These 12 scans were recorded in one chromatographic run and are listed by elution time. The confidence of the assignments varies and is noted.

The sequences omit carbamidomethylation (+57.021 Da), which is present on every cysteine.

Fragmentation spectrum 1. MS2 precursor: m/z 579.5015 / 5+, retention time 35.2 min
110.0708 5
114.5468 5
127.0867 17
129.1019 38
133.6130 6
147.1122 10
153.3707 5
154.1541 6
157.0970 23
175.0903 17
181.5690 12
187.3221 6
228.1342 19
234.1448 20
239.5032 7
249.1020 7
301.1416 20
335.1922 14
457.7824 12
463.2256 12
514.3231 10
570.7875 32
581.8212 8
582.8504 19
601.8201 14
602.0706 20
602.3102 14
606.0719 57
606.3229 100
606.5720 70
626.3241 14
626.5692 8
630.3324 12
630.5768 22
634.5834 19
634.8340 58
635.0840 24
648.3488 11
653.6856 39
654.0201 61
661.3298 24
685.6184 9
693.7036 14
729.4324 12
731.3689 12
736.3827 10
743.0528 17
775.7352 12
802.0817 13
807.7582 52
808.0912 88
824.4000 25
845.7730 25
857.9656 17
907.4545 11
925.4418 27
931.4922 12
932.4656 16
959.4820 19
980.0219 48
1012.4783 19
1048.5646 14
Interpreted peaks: 729.4324 y6; 457.7824 y8^2+; 514.3231 y9^2+; 582.8504 y10^2+; 857.9656 y16^2+; 931.4922 y17^2+; 980.0219 y18^2+; 653.6856 y18^3+; 1048.5646 y19^2+; 807.7582 y22^3+; 845.7730 y23^3+; 157.0970 b2; 228.1342 b3; 129.1019 a2; 463.2256 internal-PVEH; 110.0708 H immonium; 654.0201 y18^3+ 13C; 808.0912 y22^3+ 13C
Possible sequences: {"GVAMNPVEHPFGGGNHQHIGKPSTIRR": "90%"}
Elemental formula: C125H197N43O35S | Backbone bonds with an ion: 12 of 26 | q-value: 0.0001 | From protein: Large ribosomal subunit protein uL2 (RPL8, P62917)

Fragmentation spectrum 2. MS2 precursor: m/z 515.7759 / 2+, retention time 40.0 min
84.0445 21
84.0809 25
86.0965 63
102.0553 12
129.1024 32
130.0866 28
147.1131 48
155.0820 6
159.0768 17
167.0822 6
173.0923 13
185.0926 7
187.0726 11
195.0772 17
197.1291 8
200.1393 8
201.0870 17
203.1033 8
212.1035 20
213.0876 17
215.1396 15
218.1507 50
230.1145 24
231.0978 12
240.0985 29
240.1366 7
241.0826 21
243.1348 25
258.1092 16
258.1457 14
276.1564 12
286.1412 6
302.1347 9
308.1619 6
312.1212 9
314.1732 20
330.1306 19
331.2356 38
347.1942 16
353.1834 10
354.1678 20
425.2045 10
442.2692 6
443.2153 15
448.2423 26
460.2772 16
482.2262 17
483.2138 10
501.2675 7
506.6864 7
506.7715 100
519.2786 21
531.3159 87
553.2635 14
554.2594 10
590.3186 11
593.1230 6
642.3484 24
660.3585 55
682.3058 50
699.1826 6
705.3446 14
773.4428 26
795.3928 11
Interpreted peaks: 147.1131 y1; 218.1507 y2; 331.2356 y3; 460.2772 y4; 531.3159 y5; 660.3585 y6; 773.4428 y7; 258.1092 b2; 129.1024 y1-H2O; 130.0866 y1-NH3; 200.1393 y2-H2O; 442.2692 y4-H2O; 642.3484 y6-H2O; 240.0985 b2-H2O; 241.0826 b2-NH3; 353.1834 b3-H2O; 354.1678 b3-NH3; 482.2262 b4-H2O; 483.2138 b4-NH3; 553.2635 b5-H2O; 682.3058 b6-H2O; 795.3928 b7-H2O; 230.1145 a2; 506.7715 precursor-H2O^2+; 173.0923 internal-EA-CO; 201.0870 internal-EA; 215.1396 internal-EL-CO; 243.1348 internal-EL; 312.1212 internal-EAE-H2O; 314.1732 internal-LEA; 330.1306 internal-EAE; 443.2153 internal-ELEA; 84.0445 E-H2O immonium; 84.0809 K-NH3 immonium; 86.0965 L/I immonium; 102.0553 E immonium
Possible sequences: {"QELEAELAK": "99%"}
Elemental formula: C44H75N11O17 | Backbone bonds with an ion: 7 of 8 | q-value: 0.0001 | From protein: Plectin (PLEC, Q15149)

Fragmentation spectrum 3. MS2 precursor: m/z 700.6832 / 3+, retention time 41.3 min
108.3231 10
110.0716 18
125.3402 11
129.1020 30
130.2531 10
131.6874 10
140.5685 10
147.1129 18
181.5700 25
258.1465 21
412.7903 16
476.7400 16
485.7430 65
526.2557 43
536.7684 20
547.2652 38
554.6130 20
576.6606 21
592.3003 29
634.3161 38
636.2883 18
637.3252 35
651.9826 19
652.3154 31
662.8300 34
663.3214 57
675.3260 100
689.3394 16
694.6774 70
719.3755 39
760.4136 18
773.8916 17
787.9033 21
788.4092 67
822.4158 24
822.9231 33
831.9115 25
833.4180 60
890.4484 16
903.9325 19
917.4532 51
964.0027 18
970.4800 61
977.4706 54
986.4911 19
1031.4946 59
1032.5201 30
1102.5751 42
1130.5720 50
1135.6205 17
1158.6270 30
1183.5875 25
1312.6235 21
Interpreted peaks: 147.1129 y1; 526.2557 y4; 663.3214 y5; 833.4180 y7; 970.4800 y8; 485.7430 y8^2+; 1183.5875 y11; 592.3003 y11^2+; 1312.6235 y12; 547.2652 b5; 675.3260 b6; 788.4092 b7; 917.4532 b8; 1031.4946 b10; 1130.5720 b11; 634.3161 b12^2+; 662.8300 b13^2+; 719.3755 b14^2+; 787.9033 b15^2+; 977.4706 b18^2+; 129.1020 y1-H2O; 258.1465 y2-H2O; 476.7400 y8-H2O^2+; 822.4158 b16-H2O^2+; 903.9325 b17-H2O^2+; 760.4136 a7; 1102.5751 a11; 694.6774 precursor-H2O^3+; 110.0716 H immonium; 822.9231 b16-H2O^2+ 13C
Possible sequences: {"RTMSAQIEGGVHGLHSYEK": "99%"}
Elemental formula: C89H142N28O29S | Backbone bonds with an ion: 11 of 18 | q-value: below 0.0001 | From protein: Inosine-5'-monophosphate dehydrogenase 1 (IMPDH1, P20839)

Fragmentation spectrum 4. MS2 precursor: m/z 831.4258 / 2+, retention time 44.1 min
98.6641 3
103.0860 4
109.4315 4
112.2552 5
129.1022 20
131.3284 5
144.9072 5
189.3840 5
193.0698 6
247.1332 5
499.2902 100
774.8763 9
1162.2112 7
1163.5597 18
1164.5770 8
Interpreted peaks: 774.8763 y15^2+; 499.2902 b5; 1163.5597 b11; 129.1022 y1-H2O
Possible sequences: {"LKGEATVSFDDPPSAK": "60%", "something else": "40%"}

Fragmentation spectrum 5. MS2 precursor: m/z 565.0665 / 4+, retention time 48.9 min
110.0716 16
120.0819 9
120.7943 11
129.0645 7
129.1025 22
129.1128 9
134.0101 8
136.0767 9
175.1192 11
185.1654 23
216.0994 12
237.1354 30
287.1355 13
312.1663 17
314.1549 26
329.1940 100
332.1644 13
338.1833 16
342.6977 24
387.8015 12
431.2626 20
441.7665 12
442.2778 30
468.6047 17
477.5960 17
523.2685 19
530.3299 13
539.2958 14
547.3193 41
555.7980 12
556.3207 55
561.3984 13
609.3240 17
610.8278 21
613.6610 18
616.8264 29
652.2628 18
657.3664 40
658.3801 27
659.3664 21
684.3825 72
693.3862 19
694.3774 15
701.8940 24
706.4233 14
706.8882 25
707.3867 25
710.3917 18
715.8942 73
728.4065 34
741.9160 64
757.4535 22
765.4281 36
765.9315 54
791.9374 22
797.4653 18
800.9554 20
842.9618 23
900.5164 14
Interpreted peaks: 175.1192 y1; 329.1940 y3; 442.2778 y4; 556.3207 y5; 657.3664 y6; 728.4065 y7; 237.1354 b2; 338.1833 b3; 610.8278 b11^2+; 715.8942 b13^2+; 477.5960 b13^3+; 765.4281 b14^2+; 312.1663 y3-NH3; 539.2958 y5-NH3; 710.3917 y7-H2O; 701.8940 y13-NH3^2+; 706.8882 b13-H2O^2+; 707.3867 b13-NH3^2+; 791.9374 b15-H2O^2+; 842.9618 b16-NH3^2+; 216.0994 internal-TN; 287.1355 internal-ATN; 110.0716 H immonium; 129.1128 R immonium; 765.9315 b14^2+ 13C
Possible sequences: {"VHTSKGDLPREPLVATNLPGR": "99%"}
Elemental formula: C98H165N31O30 | Backbone bonds with an ion: 10 of 20 | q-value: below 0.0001 | From protein: Lamina-associated polypeptide 2, isoform alpha (TMPO, P42166)

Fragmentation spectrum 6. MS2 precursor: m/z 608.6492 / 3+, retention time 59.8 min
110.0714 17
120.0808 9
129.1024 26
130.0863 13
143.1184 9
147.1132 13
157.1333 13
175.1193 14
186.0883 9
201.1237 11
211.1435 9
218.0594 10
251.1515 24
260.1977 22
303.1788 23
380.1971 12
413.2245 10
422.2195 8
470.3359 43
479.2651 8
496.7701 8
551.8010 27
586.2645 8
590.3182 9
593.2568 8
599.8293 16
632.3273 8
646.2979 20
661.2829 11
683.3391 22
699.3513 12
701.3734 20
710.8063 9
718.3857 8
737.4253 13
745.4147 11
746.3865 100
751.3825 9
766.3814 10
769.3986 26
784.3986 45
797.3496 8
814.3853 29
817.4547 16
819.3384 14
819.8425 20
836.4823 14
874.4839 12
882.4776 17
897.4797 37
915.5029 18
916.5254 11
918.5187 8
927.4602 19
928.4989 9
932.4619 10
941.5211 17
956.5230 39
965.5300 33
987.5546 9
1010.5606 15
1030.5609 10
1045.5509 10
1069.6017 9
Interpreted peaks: 147.1132 y1; 260.1977 y2; 784.3986 y7; 897.4797 y8; 1010.5606 y9; 683.3391 b6; 814.3853 b7; 927.4602 b8; 129.1024 y1-H2O; 130.0863 y1-NH3; 766.3814 y7-H2O; 797.3496 b7-NH3; 201.1237 a2; 110.0714 H immonium
Possible sequences: {"DLKPDNMLISNEGHIK": "90%"}
Elemental formula: C78H130N22O26S | Backbone bonds with an ion: 6 of 15 | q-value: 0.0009 | From protein: Serine/threonine-protein kinase greatwall (MASTL, Q96GX5)

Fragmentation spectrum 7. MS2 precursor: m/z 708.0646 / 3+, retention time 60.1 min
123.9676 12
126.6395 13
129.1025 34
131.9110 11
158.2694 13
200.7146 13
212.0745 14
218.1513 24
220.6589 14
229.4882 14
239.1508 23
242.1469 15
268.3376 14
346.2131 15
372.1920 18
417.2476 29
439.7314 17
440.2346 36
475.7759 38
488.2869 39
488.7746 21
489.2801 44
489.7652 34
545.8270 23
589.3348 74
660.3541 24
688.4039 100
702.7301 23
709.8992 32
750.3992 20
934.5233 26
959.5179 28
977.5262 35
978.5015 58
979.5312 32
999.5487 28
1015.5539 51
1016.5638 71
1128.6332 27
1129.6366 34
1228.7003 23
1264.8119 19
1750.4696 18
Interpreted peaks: 218.1513 y2; 346.2131 y3; 417.2476 y4; 488.2869 y5; 589.3348 y6; 688.4039 y7; 1015.5539 y11; 1128.6332 y12; 129.1025 y1-H2O; 239.1508 b2-H2O; 750.3992 b6-NH3; 439.7314 b7-NH3^2+; 977.5262 b8-NH3; 488.7746 b8-H2O^2+; 979.5312 b19-H2O^2+; 372.1920 internal-TAAQ; 1129.6366 y12 13C
Possible sequences: {"QKYPHLQVIGGNVVTAAQAK": "90%"}
Elemental formula: C95H156N28O27 | Backbone bonds with an ion: 8 of 19 | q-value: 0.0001 | From protein: Inosine-5'-monophosphate dehydrogenase 1 (IMPDH1, P20839)

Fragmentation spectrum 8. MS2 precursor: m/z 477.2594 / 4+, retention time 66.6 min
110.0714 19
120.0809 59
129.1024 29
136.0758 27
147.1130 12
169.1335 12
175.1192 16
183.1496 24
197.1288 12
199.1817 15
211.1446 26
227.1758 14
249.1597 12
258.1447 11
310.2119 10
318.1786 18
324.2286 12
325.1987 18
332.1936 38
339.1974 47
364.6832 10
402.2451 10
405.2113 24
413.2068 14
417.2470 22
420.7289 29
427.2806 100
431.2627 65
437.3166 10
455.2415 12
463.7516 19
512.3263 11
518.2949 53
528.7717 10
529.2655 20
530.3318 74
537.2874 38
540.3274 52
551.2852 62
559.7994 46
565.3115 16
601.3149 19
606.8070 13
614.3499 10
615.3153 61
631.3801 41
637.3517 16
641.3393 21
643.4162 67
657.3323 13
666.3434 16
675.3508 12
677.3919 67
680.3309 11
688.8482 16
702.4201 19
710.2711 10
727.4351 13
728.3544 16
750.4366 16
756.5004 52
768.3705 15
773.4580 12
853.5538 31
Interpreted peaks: 147.1130 y1; 332.1936 y3; 431.2627 y4; 530.3318 y5; 540.3274 b5; 677.3919 b6; 339.1974 b6^2+; 420.7289 b7^2+; 551.2852 b9^2+; 615.3153 b10^2+; 688.8482 b11^2+; 129.1024 y1-H2O; 258.1447 y2-NH3; 606.8070 b10-NH3^2+; 680.3309 b11-NH3^2+; 110.0714 H immonium; 120.0809 F immonium; 136.0758 Y immonium
Possible sequences: {"RAQLAHYNFQFVVGQK": "99%"}
Elemental formula: C88H132N26O22 | Backbone bonds with an ion: 9 of 15 | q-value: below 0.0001 | From protein: Threonine--tRNA ligase, mitochondrial (TARS2, Q9BW92)

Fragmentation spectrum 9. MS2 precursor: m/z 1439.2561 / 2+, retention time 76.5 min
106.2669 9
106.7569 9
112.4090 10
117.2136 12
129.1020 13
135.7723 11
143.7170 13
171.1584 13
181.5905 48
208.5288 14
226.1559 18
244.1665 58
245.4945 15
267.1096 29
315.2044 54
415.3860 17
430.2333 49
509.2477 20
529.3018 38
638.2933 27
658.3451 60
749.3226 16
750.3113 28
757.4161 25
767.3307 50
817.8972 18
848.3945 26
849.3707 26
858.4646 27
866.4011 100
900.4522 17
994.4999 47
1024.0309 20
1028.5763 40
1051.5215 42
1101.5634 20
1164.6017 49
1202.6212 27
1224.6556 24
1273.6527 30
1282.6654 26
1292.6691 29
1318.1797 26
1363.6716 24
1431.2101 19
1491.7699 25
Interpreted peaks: 244.1665 y2; 315.2044 y3; 430.2333 y4; 529.3018 y5; 658.3451 y6; 757.4161 y7; 858.4646 y8; 1028.5763 y10; 1202.6212 y12; 1273.6527 y13; 1318.1797 y25^2+; 509.2477 b4; 638.2933 b5; 767.3307 b6; 866.4011 b7; 994.4999 b8; 1051.5215 b9; 1164.6017 b10; 1292.6691 b11; 1363.6716 b12; 1491.7699 b13; 1224.6556 b23^2+; 129.1020 y1-H2O; 226.1559 y2-H2O; 749.3226 b6-H2O; 750.3113 b6-NH3; 848.3945 b7-H2O; 849.3707 b7-NH3; 1101.5634 b21-H2O^2+; 267.1096 internal-HE
Possible sequences: {"KNHEEEVKGLQAQIASSGLTVEVDAPK": "99%"}
Elemental formula: C123H205N35O44 | Backbone bonds with an ion: 21 of 26 | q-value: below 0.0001 | From protein: Keratin, type I cytoskeletal 18 (KRT18, P05783)

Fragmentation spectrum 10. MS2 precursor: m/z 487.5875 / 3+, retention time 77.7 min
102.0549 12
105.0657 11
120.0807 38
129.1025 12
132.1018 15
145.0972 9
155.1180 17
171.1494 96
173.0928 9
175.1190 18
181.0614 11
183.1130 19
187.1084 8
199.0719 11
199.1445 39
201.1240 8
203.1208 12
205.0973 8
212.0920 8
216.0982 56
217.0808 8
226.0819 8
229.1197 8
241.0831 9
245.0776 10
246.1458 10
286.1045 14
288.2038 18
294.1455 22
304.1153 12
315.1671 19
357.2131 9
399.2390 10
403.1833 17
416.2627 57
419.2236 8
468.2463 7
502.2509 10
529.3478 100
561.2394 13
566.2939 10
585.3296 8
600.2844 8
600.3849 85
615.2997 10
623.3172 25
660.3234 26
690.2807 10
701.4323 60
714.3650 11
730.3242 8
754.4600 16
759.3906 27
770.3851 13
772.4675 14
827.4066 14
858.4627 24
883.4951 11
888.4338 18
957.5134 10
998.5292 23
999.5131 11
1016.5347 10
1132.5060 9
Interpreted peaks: 132.1018 y1; 246.1458 y2; 199.1445 b2; 502.2509 b5; 858.4627 b8; 957.5134 b9; 229.1197 y2-NH3; 171.1494 a2; 102.0549 E immonium
Possible sequences: {"VVSSEVKEVEENI": "99%"}
Elemental formula: C62H105N15O25 | Backbone bonds with an ion: 6 of 12 | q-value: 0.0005 | From protein: Keratin, type I cytoskeletal 20 (KRT20, P35900)
Probably co-isolated: SQVMDEATALQLR, charge 3, m/z 487.92; its peaks: 175.1190 y1; 216.0982 b2; 288.2038 y2; 315.1671 b3; 416.2627 y3; 529.3478 y4; 600.3849 y5; 690.2807 b6; 701.4323 y6; 772.4675 y7; 1016.5347 y9

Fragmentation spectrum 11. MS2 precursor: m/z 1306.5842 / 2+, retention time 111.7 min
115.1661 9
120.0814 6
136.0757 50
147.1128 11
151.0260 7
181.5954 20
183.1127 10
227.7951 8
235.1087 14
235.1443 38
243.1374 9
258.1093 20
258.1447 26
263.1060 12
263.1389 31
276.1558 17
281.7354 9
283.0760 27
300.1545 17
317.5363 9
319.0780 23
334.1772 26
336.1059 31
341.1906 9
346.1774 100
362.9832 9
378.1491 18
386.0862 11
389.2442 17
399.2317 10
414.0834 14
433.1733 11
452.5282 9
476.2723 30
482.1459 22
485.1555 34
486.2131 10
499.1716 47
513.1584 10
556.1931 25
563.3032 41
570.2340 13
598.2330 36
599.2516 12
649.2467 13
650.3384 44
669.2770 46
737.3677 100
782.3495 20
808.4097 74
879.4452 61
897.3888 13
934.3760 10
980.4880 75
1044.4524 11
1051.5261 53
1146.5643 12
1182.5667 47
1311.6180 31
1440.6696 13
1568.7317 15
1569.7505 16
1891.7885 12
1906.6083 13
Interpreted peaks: 147.1128 y1; 276.1558 y2; 389.2442 y3; 476.2723 y4; 563.3032 y5; 650.3384 y6; 737.3677 y7; 808.4097 y8; 879.4452 y9; 258.1447 y2-H2O; 300.1545 internal-ALD; 334.1772 internal-YVA; 120.0814 F immonium; 136.0757 Y immonium
Possible sequences: {"LCYVALDFEQEM(ox)AM(ox)AASSSSLEK": "90%"}
Elemental formula: C110H174N26O41S3 | Backbone bonds with an ion: 9 of 22 | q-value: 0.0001 | From protein: POTE ankyrin domain family member I (POTEI, P0CG38)

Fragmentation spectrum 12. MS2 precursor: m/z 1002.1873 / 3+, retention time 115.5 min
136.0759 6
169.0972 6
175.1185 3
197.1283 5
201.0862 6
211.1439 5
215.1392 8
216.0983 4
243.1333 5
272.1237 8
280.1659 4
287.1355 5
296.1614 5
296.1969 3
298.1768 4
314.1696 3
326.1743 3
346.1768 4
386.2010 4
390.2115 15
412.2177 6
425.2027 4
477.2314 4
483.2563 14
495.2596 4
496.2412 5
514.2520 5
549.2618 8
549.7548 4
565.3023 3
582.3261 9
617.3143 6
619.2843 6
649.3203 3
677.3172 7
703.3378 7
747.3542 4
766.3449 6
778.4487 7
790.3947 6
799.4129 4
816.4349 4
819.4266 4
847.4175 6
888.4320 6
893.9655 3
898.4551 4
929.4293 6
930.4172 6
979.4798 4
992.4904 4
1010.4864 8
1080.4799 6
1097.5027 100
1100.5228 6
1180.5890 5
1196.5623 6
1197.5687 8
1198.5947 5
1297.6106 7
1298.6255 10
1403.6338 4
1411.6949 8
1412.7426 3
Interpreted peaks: 175.1185 y1; 390.2115 y3; 619.2843 y5; 766.3449 y6; 929.4293 y7; 1097.5027 y9; 549.2618 y9^2+; 1196.5623 y10; 1297.6106 y11; 649.3203 y11^2+; 1080.4799 y9-NH3; 272.1237 internal-AEA; 280.1659 internal-TVP-H2O; 298.1768 internal-TVP; 136.0759 Y immonium; 1197.5687 y10 13C
Possible sequences: {"ETAEAYLGQPVKHAVITVPAYFNDSQR": "90%"}
Elemental formula: C135H206N36O42 | Backbone bonds with an ion: 8 of 26 | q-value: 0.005 | From protein: Heat shock 70 kDa protein 6 (HSPA6, P17066)

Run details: The sample comes from Homo sapiens. Experimental condition: strain: HCCLM3; material: cells; treatment: ionizing irradiation; extract: CRTC2 pull-down, tryptic digest. Digestion enzyme: trypsin. How were the spectra acquired? On Orbitrap Eclipse, using HCD.